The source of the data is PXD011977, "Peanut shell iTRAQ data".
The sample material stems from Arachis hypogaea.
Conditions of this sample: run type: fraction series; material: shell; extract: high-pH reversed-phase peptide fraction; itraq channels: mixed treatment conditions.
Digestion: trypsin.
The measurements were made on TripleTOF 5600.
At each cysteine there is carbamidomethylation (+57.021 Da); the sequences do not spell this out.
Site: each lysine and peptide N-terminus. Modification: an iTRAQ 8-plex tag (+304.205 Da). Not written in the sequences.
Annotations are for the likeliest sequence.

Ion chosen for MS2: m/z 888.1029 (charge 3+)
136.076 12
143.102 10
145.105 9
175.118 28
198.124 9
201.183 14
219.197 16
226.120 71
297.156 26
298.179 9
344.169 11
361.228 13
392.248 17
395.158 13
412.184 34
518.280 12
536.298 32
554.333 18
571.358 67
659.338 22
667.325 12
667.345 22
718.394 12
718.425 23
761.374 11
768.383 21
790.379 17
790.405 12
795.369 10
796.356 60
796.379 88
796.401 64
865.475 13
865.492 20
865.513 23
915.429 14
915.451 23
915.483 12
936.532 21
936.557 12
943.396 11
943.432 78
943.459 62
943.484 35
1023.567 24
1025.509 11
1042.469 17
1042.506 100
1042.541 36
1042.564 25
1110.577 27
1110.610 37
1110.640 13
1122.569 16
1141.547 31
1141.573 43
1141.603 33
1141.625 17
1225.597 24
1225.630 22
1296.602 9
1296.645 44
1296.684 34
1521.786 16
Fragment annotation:
- 175.118: y1
- 361.228: y3
- 571.358: y5
- 718.425: y6
- 865.492: y7
- 936.532: y8
- 1023.567: y9
- 1110.610: y10
- 1225.630: y11
- 1296.645: y12
- 1521.786: y14
- 761.374: y14^2
- 392.248: b1
- 536.298: b3
- 667.345: b4
- 796.379: b5
- 943.459: b6
- 1042.506: b7
- 1141.573: b8
- 554.333: y5-NH3
- 518.280: b3-H2O
- 768.383: a5
- 915.451: a6
- 198.124: int(PQ-CO)
- 226.120: int(PQ)
- 297.156: int(PQA)
- 298.179: int(PIS)
- 412.184: int(PQAD)
Candidates:
  SGSMEFVVPQADSSAFFPISVR: almost certain
Modifications: only the fixed ones; Formula: C113[13C]7H184N29[15N]O36S; Calculated monoisotopic mass: 2661.3415 Da; Precursor error: -20.5 ppm; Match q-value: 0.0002; Neutral mass: 2661.287 Da; Residues whose order the peaks leave open: G2-S3, P9-Q10, P18-I19, S20-V21